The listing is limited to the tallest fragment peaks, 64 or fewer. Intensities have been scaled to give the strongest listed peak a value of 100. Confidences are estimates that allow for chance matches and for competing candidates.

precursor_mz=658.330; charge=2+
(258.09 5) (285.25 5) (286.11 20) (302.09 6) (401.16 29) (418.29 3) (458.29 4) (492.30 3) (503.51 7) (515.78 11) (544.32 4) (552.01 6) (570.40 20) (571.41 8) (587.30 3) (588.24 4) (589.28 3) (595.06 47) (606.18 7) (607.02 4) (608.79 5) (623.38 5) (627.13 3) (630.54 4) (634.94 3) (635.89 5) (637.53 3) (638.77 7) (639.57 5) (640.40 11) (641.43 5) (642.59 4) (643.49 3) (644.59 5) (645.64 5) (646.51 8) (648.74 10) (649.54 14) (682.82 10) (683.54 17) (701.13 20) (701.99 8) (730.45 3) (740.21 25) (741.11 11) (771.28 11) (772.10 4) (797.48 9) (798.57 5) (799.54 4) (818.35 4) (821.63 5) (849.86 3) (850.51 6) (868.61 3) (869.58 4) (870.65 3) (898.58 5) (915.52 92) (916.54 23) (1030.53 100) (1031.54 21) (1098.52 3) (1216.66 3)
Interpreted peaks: y10 at 1030.53, y9 at 915.52, b3 at 401.16, y9 M+1 at 916.54, y10 M+1 at 1031.54, b2 at 286.11, p-H2O++ at 649.54, y10++ at 515.78, y6 at 646.51, y11++ at 608.79, a2 at 258.09, y9++ at 458.29, y8 at 818.35, b10 at 1098.52, y11 at 1216.66, y4 at 418.29
Proposed peptide: VWDPTAEVAEAK (0.99)
Mods: none
Monoisotopic mass: 1314.6456 Da
Backbone bonds with an ion: 7 of 11
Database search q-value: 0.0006
Precursor neutral mass: 1314.645 Da
Order taken from the database: T5-A6, E7-V8, A9-E10, A11-K12

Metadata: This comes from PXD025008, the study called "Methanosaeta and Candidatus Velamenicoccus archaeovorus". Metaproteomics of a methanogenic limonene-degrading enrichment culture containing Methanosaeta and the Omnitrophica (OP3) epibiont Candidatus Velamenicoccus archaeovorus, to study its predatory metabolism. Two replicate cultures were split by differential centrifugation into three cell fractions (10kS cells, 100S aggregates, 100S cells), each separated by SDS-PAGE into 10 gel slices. Recorded for this sample: run type: fraction series; organism: Methanosaeta and Candidatus Velamenicoccus archaeovorus (enrichment culture); material: cells; medium: methanogenic medium with limonene as carbon source; fraction: gel slice 10. Proteolysis: trypsin. For these measurements the instrument was LTQ Orbitrap Velos and fragmentation was done by CID. Fragment masses are of low resolution, good to about 0.5 m/z.